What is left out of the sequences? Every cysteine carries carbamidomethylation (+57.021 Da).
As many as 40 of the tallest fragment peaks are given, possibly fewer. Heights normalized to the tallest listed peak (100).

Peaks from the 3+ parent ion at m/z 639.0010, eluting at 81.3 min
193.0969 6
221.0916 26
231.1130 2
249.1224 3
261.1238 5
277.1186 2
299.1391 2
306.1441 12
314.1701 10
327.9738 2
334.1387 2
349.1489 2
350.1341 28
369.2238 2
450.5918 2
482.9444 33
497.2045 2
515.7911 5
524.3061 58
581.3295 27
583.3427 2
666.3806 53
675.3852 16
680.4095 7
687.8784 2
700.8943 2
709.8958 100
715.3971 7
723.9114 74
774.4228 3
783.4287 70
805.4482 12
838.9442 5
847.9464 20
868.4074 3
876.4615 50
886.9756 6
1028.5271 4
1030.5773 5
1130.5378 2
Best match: YGQ[Deamidated]FSGLNPGGRPITPPR
Probability: 99%
Precursor mass error: +3.3 ppm; Organism: Homo sapiens; Residues whose order the peaks leave open: G6-L7, P9-R12, P13-T15, P16-R18
Marked peaks: {"y14++": 709.8958, "y15++": 783.4287, "y10++": 524.3061, "y13++": 666.3806, "y17++": 876.4615, "b3": 350.1341, "y11++": 581.3295, "b2": 221.0916, "y16++": 847.9464, "y6": 680.4095, "a2": 193.0969, "y10-NH3++": 515.7911, "y16-H2O++": 838.9442, "y10-NH3": 1030.5773, "int. Q[Deamidated]F-CO": 249.1224, "y15-H2O++": 774.4228, "int. GQ[Deamidated]F": 334.1387, "int. Q[Deamidated]F": 277.1186, "y3": 369.2238, "b4": 497.2045, "y14-H2O++": 700.8943}

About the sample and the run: The specimen is from Homo sapiens. Recorded for this sample: run type: fraction series; material: cell lysate tryptic digest; method: 2D SCX-RP UHPLC-MS/MS, long gradients; fraction: SCX 500 mM salt step. Peptides were produced with trypsin as the protease. Fragmentation mode: HCD.